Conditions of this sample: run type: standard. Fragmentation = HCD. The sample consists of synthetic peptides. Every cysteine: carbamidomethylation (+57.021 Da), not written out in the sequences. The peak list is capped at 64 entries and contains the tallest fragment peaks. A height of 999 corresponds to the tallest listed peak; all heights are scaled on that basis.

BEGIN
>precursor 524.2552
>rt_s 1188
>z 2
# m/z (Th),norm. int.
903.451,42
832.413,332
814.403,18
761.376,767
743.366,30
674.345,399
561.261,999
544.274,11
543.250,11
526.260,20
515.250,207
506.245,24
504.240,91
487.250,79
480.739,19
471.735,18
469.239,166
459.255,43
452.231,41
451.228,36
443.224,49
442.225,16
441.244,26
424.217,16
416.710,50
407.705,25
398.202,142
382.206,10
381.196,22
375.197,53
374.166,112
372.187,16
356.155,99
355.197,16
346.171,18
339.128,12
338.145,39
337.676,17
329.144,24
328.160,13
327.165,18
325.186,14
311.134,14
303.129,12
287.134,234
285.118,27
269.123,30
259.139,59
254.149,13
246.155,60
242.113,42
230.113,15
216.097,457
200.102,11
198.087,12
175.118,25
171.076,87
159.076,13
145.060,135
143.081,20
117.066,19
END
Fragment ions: 175.118 (y(1) +R) | 246.155 (y(2) +A) | 375.197 (y(3) +E) | 504.240 (y(4) +E) | 561.261 (y(5) +G) | 674.345 (y(6) +L) | 337.676 (y(6)^2) | 761.376 (y(7) +S) | 381.196 (y(7)^2) | 832.413 (y(8) +A) | 416.710 (y(8)^2) | 903.451 (y(9) +A) | 452.231 (y(9)^2) | 480.739 (y(10)^2 +G) | 145.060 (b(2) +SG) | 216.097 (b(3) +A) | 287.134 (b(4) +A) | 374.166 (b(5) +S) | 487.250 (b(6) +L) | 544.274 (b(7) +G) | 543.250 (y(5)-H2O) | 743.366 (y(7)-H2O) | 372.187 (y(7)-H2O^2) | 814.403 (y(8)-H2O) | 407.705 (y(8)-H2O^2) | 443.224 (y(9)-H2O^2) | 471.735 (y(10)-H2O^2) | 198.087 (b(3)-H2O) | 269.123 (b(4)-H2O) | 356.155 (b(5)-H2O) | 469.239 (b(6)-H2O) | 526.260 (b(7)-H2O) | 117.066 (a(2)) | 259.139 (a(4)) | 346.171 (a(5)) | 459.255 (a(6)) | 515.250 (prec-H2O^2) | 143.081 (internal-AA) | 159.076 (internal-AS) | 200.102 (internal-GAA) | 230.113 (internal-AAS)
Peptide call: SGAASLGEEAR [almost certain, 99%]
Calculated monoisotopic mass: 1046.4993 Da
Error: -3.2 ppm
Share of listed intensity explained: 89%
Neutral mass: 1046.496 Da